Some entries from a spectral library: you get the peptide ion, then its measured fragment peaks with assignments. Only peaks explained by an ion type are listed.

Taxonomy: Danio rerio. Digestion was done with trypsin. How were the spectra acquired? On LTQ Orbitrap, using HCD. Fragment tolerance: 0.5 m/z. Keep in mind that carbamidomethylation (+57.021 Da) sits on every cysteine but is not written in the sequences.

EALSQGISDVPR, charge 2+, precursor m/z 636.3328
BEGIN PEAKS
173.1 0.223 (a2+)
183.2 0.335 (b2-H2O+)
201.2 0.657 (b2+)
272.1 0.285 (y2+)
314.2 0.143 (b3+)
383.2 0.144 (b4-H2O+)
486.3 0.181 (y4+)
573.3 0.512 (y5+)
627.6 0.163 (precursor-H2O++)
743.4 1.000 (y7+)
744.3 0.246 (y7+ isotope)
871.4 0.386 (y8+)
872.5 0.174 (y8+ isotope)
958.4 0.972 (y9+)
959.6 0.225 (y9+ isotope)
END PEAKS
How sure: 99%

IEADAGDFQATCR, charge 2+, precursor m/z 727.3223
BEGIN PEAKS
175.0 0.151 (y1+)
243.2 0.568 (b2+)
429.3 0.321 (b4+)
436.3 0.166 (y3+)
507.2 0.363 (y4+)
635.1 0.337 (y5+)
782.3 0.486 (y6+)
783.4 0.304 (y6+ isotope)
897.4 0.155 (y7+)
954.4 0.999 (y8+)
955.4 0.301 (y8+ isotope)
1025.4 0.896 (y9+)
1026.5 0.211 (y9+ isotope)
1140.4 0.526 (y10+)
1211.5 1.000 (y11+)
1212.4 0.240 (y11+ isotope)
1340.5 0.174 (y12+)
END PEAKS
How sure: 99%

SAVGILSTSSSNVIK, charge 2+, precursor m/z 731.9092
BEGIN PEAKS
130.1 0.068 (y1-NH3+)
131.1 0.068 (a2+)
147.1 0.149 (y1+)
159.0 0.172 (b2+)
242.2 0.086 (y2-H2O+)
258.1 0.100 (b3+)
260.2 0.097 (y2+)
297.1 0.195 (b4-H2O+)
315.2 0.374 (b4+)
400.2 0.276 (a5+)
410.3 0.172 (b5-H2O+)
428.2 0.257 (b5+)
473.4 0.067 (y4+)
523.2 0.077 (b6-H2O+)
541.3 0.080 (b6+)
647.3 0.103 (y6+)
723.0 0.174 (precursor-H2O++)
734.4 0.144 (y7+)
835.5 0.200 (y8+)
836.4 0.097 (y8+ isotope)
904.5 0.053 (y9-H2O+)
922.4 0.939 (y9+)
923.4 0.285 (y9+ isotope)
1017.5 0.073 (y10-H2O+)
1035.5 1.000 (y10+)
1036.5 0.355 (y10+ isotope)
1148.6 0.104 (y11+)
1149.6 0.051 (y11+ isotope)
1205.7 0.394 (y12+)
1206.7 0.184 (y12+ isotope)
1304.8 0.042 (y13+)
END PEAKS
How sure: 99%